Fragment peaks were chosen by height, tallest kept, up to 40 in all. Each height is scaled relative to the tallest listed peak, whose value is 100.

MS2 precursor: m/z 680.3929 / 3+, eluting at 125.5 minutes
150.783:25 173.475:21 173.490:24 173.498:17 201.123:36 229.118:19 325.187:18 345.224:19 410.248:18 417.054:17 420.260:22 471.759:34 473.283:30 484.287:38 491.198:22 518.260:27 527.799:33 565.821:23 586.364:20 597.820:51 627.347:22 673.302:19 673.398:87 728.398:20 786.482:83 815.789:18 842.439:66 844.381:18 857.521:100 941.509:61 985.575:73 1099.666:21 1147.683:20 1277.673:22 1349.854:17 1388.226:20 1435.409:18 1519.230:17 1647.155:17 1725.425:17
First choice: SPYVAPLNVLQALSLQGLR [99%]
Mods: none; Elemental formula: C93H155N25O26; Mass error: -0.3 ppm; Explained intensity: 56%; Precursor neutral mass: 2038.157 Da
Peak assignments:
  201.123 internal-LS
  325.187 internal-PLN
  345.224 y3
  420.260 y8-H2O++
  473.283 y4
  484.287 y9-H2O++
  518.260 b5
  586.364 y5
  673.398 y6
  728.398 b7
  786.482 y7
  842.439 b8
  857.521 y8
  941.509 b9
  985.575 y9

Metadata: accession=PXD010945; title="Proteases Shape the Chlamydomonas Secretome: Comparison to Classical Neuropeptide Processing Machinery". Sample source (organism): Chlamydomonas reinhardtii. Conditions of this sample: material: soluble secretome of mating gametes; extract: SDS-PAGE gel slice, tryptic digest. Enzymatic digestion was performed using trypsin. MS instrument: Orbitrap Fusion.